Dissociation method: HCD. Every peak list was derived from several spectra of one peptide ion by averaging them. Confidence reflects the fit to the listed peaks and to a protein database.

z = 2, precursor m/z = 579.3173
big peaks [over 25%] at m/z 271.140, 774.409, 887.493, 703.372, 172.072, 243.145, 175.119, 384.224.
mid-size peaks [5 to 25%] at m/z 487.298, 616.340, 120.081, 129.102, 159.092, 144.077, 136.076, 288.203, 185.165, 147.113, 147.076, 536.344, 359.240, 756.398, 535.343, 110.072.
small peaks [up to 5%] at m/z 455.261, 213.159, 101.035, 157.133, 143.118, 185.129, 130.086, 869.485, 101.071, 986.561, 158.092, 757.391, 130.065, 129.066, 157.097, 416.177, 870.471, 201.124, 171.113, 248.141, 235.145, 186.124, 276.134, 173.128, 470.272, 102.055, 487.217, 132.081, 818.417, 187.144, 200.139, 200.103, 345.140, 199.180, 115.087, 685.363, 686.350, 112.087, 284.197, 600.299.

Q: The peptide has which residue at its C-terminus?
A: The residue is arginine (R).

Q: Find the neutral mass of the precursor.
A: The value is 1156.620 Da, the product of (m/z − 1.00728) and 2.

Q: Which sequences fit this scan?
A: (+43.01)-GAVLASEQALR (0.99)

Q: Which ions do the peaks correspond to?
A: b3 = 271.140, y7 = 774.409, y8 = 887.493, y6 = 703.372, b2 = 172.072, a3 = 243.145, y1 = 175.119, b4 = 384.224, y4 = 487.298, y5 = 616.340, a2 = 144.077, y2 = 288.203, VL-CO internal = 185.165, y3 = 359.240, y7-H2O = 756.398, b5 = 455.261, VL internal = 213.159, b1 = 101.035, LA-CO internal = 157.133, AV-CO internal = 143.118, LA internal = 185.129, y8-H2O = 869.485, immonium Q = 101.071, y9 = 986.561, y1-NH3 = 158.092, y7-H2O 13C = 757.391, ASEQ internal = 416.177, y8-NH3 = 870.471, AV internal = 171.113, y4-NH3 = 470.272, immonium E = 102.055, QA internal = 200.103, SEQ internal = 345.140, y6-H2O = 685.363, y6-NH3 = 686.350, immonium R-NH3 = 112.087, AVL internal = 284.197

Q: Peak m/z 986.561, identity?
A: What appears at m/z 986.561 is y9, namely the last 9 residues (VLASEQALR), charge 1+.

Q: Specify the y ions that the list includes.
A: y1, y2, y3, y4, y5, y6, y7, y8 and y9.

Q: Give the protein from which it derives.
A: NH(3)-dependent NAD(+) synthetase (nadE, P18843), residues 113 to 123.